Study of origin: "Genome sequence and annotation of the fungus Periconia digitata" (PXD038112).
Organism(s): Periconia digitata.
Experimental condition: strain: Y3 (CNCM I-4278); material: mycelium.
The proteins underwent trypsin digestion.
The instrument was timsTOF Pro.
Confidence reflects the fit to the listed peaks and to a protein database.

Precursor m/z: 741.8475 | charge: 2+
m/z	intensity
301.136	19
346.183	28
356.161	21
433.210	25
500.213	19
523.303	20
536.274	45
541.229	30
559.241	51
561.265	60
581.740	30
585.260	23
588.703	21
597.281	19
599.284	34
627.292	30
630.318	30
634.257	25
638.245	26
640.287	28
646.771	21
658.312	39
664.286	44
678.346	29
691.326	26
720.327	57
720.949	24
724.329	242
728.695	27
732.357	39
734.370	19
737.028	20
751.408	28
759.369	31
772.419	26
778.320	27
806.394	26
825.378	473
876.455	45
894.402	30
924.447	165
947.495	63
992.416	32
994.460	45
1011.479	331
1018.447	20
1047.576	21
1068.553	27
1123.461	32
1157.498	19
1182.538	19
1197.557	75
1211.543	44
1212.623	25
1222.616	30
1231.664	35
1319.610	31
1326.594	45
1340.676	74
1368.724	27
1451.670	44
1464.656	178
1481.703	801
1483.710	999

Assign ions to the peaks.
* 346.183 = y3
* 433.210 = y4
* 541.229 = b5-H2O
* 559.241 = b5
* 561.265 = y5
* 599.284 = y10^2+
* 630.318 = a6
* 658.312 = b6
* 724.329 = y6
* 759.369 = b7
* 825.378 = y7
* 924.447 = y8
* 994.460 = y9-NH3
* 1011.479 = y9
* 1197.557 = y10
* 1326.594 = y11

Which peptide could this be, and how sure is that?
GVEWSVTYQSNGR
Confidence: 0.99

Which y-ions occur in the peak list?
y3, y4, y5, y6, y7, y8, y9, y10 and y11.

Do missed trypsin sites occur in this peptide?
None present.

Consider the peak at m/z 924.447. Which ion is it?
The ion observed at m/z 924.447 is y8. It represents the last 8 residues (VTYQSNGR), charge 1+.

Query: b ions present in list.
b5, b6 and b7.